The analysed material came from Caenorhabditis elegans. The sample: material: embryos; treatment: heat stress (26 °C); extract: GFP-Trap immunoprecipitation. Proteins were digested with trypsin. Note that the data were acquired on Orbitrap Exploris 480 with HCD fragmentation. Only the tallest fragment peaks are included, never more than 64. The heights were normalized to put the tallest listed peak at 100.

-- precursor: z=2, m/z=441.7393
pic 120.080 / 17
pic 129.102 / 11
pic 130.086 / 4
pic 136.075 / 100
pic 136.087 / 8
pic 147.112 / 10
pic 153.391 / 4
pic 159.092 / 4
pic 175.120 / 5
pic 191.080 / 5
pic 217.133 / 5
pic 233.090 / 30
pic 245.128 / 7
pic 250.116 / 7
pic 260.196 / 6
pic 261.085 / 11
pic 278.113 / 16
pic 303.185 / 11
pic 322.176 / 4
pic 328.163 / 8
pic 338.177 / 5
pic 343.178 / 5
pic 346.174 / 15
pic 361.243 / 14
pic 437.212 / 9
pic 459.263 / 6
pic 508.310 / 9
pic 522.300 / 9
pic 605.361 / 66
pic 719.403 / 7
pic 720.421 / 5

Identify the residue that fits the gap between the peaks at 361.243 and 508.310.
Delta = 147.067; match: phenylalanine (F) (residue mass 147.068).

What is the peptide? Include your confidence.
YNPFTLK [very strong, 99%]

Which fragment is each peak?
120.080 imm F | 129.102 y(1)-H2O | 130.086 y(1)-NH3 | 136.075 imm Y | 147.112 y(1) | 217.133 int(PF-CO) | 245.128 int(PF) | 250.116 a(2) | 260.196 y(2) | 261.085 b(2)-NH3 | 278.113 b(2) | 303.185 y(5)++ | 328.163 int(PFT-H2O) | 346.174 int(PFT) | 361.243 y(3) | 508.310 y(4) | 605.361 y(5) | 719.403 y(6)

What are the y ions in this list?
y1, y2, y3, y4, y5 and y6.

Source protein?
Probable cleavage and polyadenylation specificity factor subunit 2 (cpsf-2, O17403), residues 300 to 306.